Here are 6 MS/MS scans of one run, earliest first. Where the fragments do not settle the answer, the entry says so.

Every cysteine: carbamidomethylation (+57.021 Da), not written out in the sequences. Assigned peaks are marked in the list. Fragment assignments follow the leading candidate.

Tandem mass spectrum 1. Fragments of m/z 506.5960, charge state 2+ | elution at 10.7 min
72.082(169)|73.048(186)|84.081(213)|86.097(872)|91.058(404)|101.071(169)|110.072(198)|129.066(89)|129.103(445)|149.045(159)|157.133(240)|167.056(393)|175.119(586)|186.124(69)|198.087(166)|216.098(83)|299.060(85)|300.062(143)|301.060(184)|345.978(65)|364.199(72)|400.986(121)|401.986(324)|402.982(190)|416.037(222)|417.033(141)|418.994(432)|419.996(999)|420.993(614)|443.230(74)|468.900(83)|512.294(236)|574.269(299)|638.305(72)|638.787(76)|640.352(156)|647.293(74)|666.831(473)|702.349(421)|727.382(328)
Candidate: no confident match

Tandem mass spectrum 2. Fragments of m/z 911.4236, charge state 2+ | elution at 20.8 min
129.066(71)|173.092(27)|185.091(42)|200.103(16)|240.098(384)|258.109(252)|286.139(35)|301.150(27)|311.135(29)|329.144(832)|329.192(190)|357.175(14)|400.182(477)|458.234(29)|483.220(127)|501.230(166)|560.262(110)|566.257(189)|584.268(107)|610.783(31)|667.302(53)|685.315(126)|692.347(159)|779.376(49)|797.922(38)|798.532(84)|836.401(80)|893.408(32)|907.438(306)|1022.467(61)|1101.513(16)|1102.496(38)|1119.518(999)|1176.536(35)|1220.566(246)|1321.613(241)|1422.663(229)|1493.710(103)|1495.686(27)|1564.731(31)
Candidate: no reliable match

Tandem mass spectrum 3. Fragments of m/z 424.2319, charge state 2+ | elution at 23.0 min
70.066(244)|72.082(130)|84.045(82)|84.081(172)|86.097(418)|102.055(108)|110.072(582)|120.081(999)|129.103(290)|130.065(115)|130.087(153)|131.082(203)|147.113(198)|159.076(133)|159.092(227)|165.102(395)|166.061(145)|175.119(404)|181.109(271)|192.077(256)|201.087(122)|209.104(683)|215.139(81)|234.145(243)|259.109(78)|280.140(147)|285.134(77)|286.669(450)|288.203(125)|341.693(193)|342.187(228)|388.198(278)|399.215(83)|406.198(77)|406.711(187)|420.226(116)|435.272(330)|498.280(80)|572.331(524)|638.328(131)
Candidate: none found

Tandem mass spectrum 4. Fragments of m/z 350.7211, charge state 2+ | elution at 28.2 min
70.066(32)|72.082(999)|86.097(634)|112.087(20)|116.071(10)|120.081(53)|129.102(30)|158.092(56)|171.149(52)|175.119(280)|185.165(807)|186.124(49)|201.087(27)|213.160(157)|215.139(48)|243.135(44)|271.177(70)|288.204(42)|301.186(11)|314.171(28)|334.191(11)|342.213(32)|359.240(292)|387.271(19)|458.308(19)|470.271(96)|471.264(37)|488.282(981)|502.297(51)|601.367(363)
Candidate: no reliable match

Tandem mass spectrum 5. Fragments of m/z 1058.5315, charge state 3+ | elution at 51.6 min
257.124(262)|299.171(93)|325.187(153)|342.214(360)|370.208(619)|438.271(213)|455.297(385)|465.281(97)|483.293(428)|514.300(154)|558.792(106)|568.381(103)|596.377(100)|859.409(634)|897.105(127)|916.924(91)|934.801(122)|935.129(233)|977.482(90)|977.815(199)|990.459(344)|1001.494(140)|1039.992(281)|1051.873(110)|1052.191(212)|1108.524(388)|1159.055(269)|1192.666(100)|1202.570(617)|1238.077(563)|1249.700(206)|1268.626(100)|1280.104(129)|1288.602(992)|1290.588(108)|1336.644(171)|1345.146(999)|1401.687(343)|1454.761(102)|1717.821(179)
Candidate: no peptide assigned
Several fragments fit a peptide of similar m/z: LGAGAILTASTHVFDANTGEEYPRGEIPER, charge 3, m/z 1057.86; its peaks: 299.171 b4, 370.208 b5, 483.293 b6, 514.300 y4, 596.377 b7, 1192.666 b13, 1454.761 b15, 1717.821 y15

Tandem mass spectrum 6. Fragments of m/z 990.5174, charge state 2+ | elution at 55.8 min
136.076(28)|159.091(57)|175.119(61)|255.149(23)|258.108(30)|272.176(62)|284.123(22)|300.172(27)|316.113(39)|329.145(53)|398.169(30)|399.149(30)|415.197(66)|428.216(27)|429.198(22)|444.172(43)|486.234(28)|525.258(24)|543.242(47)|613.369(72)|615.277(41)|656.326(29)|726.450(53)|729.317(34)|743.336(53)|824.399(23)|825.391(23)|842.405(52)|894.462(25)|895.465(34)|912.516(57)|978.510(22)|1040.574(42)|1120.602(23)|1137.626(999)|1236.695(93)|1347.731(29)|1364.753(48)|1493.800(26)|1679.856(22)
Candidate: no reliable match

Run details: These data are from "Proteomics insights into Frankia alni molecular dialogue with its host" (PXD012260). Sample from Frankia alni ACN14a. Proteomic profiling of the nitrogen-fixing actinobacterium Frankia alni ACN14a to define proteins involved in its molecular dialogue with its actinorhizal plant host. Conditions of this sample: strain: ACN14a. Digestion protease: trypsin. The spectra were recorded on Q Exactive.